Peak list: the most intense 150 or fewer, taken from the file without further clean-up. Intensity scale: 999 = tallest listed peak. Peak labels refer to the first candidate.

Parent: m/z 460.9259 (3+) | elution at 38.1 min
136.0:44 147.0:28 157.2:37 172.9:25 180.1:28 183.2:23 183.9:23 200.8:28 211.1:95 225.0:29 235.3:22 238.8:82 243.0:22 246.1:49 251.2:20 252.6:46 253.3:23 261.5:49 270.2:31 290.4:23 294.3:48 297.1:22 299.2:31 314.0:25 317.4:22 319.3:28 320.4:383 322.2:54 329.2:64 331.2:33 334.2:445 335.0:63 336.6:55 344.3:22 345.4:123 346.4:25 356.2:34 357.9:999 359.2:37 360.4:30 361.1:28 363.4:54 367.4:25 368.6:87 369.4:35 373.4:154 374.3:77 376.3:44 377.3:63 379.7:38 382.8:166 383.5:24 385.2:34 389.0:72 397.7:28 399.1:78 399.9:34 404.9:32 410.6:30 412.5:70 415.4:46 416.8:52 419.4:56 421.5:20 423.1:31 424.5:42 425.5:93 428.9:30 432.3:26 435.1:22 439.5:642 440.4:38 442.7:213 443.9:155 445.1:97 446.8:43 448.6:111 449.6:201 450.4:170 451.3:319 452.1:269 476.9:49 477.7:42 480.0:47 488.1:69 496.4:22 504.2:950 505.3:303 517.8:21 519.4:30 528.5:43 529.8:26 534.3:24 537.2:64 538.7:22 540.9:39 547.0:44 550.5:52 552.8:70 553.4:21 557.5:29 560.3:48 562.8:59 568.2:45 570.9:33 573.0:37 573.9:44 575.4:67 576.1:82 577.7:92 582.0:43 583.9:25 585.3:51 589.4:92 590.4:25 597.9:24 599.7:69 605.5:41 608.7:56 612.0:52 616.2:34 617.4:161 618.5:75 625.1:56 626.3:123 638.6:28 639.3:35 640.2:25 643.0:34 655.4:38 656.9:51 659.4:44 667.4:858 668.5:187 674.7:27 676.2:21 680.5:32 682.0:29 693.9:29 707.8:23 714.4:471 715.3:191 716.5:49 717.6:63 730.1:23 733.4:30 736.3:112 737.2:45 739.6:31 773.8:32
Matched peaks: 382.8 = y6^2 or b6^2 | 439.5 = y7^2 or b7^2 | 504.2 = y4 or b4
Putative peptide: M[Oxidation]LENIFLPLFK
Match confidence: less likely
Other contenders: LRPHYPLMPTR (less likely)
More than one peptide fits the precursor and some of the fragments.

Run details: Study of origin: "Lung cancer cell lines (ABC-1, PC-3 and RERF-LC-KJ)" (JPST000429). The sample was sourced from Homo sapiens. Proteolysis: trypsin. How were the spectra acquired? On LTQ Orbitrap, using CID. Fragment tolerance: 0.5 m/z.